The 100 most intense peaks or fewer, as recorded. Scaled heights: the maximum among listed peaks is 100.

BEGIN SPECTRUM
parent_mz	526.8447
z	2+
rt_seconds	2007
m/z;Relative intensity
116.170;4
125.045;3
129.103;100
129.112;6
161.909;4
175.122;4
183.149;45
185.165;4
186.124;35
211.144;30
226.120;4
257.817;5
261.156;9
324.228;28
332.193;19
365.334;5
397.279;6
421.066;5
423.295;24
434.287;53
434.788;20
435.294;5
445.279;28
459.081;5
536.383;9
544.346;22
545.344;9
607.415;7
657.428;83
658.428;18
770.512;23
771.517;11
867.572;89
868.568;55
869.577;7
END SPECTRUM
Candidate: GKPILVLANK [0.99]
Modified residues: none; Theoretical neutral mass: 1051.6754 Da; Mass error: -0.5 ppm; Explained intensity: 93%; Bonds covered: 7 of 9; Protein match: ADP-ribosylation factor-like protein 13B (ARL13B, Q3SXY8); Protein positions: 122-131
Assigned peaks:
129.103 y1-H2O
183.149 internal PI-CO
186.124 b2
211.144 internal PI
261.156 y2
324.228 internal PIL
332.193 y3
397.279 internal LVLA
423.295 internal PILV
434.287 y8²⁺
434.788 y8²⁺ M+1
435.294 y8²⁺ M+2
445.279 y4
536.383 internal PILVL
544.346 y5
607.415 internal PILVLA
657.428 y6
658.428 y6 M+1
770.512 y7
771.517 y7 M+1
867.572 y8
868.568 y8 M+1
869.577 y8 M+2

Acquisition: Sample from Homo sapiens. Peptide fragmentation: HCD.